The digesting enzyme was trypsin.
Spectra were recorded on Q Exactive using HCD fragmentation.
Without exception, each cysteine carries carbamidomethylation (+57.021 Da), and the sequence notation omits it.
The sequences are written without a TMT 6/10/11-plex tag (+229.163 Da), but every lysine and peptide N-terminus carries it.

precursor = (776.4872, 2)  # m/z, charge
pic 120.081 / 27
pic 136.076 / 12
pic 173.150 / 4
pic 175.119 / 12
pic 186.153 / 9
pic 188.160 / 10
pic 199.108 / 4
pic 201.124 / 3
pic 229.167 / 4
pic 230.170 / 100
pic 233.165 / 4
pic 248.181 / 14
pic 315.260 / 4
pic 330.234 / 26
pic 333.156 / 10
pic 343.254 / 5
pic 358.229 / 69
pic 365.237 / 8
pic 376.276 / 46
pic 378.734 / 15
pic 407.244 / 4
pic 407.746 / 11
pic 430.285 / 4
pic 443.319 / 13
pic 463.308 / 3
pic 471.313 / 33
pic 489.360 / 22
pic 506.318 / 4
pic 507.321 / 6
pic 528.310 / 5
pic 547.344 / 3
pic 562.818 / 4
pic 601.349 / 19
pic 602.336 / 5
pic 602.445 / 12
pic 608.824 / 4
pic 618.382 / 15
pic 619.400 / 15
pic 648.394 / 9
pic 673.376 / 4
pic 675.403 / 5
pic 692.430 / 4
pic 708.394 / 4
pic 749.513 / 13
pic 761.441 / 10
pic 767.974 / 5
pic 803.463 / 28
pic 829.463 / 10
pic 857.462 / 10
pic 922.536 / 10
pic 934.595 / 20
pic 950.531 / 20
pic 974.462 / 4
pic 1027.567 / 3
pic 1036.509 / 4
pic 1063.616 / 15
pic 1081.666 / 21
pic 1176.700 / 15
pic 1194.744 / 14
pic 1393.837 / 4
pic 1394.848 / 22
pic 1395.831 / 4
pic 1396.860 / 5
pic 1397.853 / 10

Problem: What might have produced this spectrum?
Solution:
1. QLFGQFLLK (0.99)

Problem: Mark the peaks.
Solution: 230.170: intact tag, 358.229: b1, 376.276: y1, 471.313: b2, 803.463: b5, 120.081: imm(F), 330.234: a1, 489.360: y2, 1081.666: y7, 934.595: y6, 950.531: b6, 618.382: b3, 1176.700: b8, 1063.616: b7, 1194.744: y8, 443.319: a2, 749.513: y4, 602.445: y3, 922.536: a6, 333.156: int. FGQ, 675.403: b4, 767.974: precursor-NH3^2